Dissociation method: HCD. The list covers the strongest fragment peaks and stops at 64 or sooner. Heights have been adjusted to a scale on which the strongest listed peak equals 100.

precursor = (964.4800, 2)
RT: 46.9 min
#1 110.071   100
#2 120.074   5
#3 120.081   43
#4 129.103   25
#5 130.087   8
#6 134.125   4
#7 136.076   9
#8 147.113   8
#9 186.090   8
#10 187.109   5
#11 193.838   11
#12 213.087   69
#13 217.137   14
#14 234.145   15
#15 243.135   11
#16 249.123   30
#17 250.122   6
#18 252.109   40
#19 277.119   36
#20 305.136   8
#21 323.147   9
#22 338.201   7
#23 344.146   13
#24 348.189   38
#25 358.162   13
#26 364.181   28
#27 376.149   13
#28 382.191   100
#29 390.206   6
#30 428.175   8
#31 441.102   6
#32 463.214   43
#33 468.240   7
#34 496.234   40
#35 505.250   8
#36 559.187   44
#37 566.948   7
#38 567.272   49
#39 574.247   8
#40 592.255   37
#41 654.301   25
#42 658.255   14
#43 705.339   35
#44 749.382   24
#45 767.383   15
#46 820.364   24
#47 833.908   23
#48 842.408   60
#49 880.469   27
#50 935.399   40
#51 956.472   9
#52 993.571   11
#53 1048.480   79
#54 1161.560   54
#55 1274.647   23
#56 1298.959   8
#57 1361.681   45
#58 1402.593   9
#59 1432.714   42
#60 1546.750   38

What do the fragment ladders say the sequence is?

For precursor m/z 964.4800 and charge 2+: neutral mass 1926.945 Da.

The y series goes from the C-terminus, and its starting value is water plus a proton (19.018):
y1 147.113: +128.095 = K
y2 234.145: +87.032 = S
y3 348.189: +114.044 = N
y4 463.214: +115.025 = D
y5 592.255: +129.041 = E
y6 705.339: +113.084 = L/I
y7 820.364: +115.025 = D
y8 935.399: +115.035 = D
y9 1048.480: +113.081 = L/I
y10 1161.560: +113.080 = L/I
y11 1274.647: +113.087 = L/I
y12 1361.681: +87.034 = S
y13 1432.714: +71.033 = A
y14 1546.750: +114.036 = N
Step from the final y ion to the whole peptide (MH+): 381.20 = a stretch of undetermined residues

b series, N-terminal residue first, counted from a proton (1.007):
b(n) 382.191: +381.184 = a stretch of undetermined residues
b(n) 496.234: +114.043 = N
b(n) 567.272: +71.038 = A
b(n) 654.301: +87.029 = S
b(n) 767.383: +113.082 = L/I
b(n) 880.469: +113.086 = L/I

The steps fix [381.184]NASLLLDDLEDNSK, where a mass stands for residues that they leave open. Leu and Ile weigh the same, so both are written L.

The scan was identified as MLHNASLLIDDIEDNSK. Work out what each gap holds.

381.184 Da is MLH, whose residues add up to 381.183.
Total: 1926.936 Da calculated, 1926.945 Da from the precursor.

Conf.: confident
Labelled peaks: {"Imm-H": 110.071, "y1-H2O": 129.103, "y1-NH3": 130.087, "y1": 147.113, "a2": 217.137, "y2": 234.145, "int. IE": 243.135, "int. HN": 252.109, "int. HNA": 323.147, "int. IDD": 344.146, "y3": 348.189, "int. DIE": 358.162, "b3-H2O": 364.181, "b3": 382.191, "y4": 463.214, "a4": 468.240, "b4": 496.234, "b5": 567.272, "y5-H2O": 574.247, "y5": 592.255, "b6": 654.301, "y6": 705.339, "b7-H2O": 749.382, "b7": 767.383, "y7": 820.364, "y15-NH3^2": 833.908, "y15^2": 842.408, "b8": 880.469, "y8": 935.399, "y9": 1048.480, "y10": 1161.560, "y11": 1274.647, "y12": 1361.681, "y13": 1432.714, "y14": 1546.750}